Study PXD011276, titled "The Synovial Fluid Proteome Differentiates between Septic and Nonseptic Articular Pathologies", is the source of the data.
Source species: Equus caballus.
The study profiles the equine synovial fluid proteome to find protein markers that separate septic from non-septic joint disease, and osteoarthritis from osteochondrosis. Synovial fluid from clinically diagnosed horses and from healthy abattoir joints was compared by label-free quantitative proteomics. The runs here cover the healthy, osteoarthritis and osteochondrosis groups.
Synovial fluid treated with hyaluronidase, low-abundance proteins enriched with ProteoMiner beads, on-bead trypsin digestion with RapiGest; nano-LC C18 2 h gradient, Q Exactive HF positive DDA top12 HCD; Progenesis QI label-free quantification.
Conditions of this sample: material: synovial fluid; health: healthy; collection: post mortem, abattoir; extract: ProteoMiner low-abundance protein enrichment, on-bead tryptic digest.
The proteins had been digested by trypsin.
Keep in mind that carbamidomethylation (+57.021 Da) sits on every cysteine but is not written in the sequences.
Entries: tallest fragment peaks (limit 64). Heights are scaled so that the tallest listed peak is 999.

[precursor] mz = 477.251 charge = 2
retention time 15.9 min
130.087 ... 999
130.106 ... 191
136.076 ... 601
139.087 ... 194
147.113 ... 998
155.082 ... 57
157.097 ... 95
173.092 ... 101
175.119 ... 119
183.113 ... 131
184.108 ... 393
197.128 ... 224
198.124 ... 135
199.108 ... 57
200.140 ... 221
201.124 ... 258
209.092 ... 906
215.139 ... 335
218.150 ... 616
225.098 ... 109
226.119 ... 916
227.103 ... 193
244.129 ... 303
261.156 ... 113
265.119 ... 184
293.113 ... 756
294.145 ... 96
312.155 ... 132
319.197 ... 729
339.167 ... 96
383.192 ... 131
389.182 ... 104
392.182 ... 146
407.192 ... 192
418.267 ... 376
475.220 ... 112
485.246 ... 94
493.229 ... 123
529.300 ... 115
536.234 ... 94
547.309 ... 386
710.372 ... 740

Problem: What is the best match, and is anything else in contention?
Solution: DKYEVTAK 99%

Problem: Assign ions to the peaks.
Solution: y1-NH3 at 130.087 | y1 at 147.113 | b2-H2O at 226.119 | internal YE at 293.113 | y6 at 710.372 | y3 at 319.197 | y2 at 218.150 | imm. Y at 136.076 | y5 at 547.309 | y4 at 418.267 | b2 at 244.129 | y2-NH3 at 201.124 | y2-H2O at 200.140 | b2-NH3 at 227.103 | b3 at 407.192 | internal YE-CO at 265.119 | internal YEV at 392.182 | internal YEVT at 493.229 | y5-H2O at 529.300 | b3-H2O at 389.182 | internal TA at 173.092 | b4 at 536.234 | internal TA-H2O at 155.082

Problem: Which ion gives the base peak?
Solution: m/z 130.087 = y1-NH3; the last residue (K), charge 1+ after loss of ammonia.

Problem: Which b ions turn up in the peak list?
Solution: b2, b3 and b4.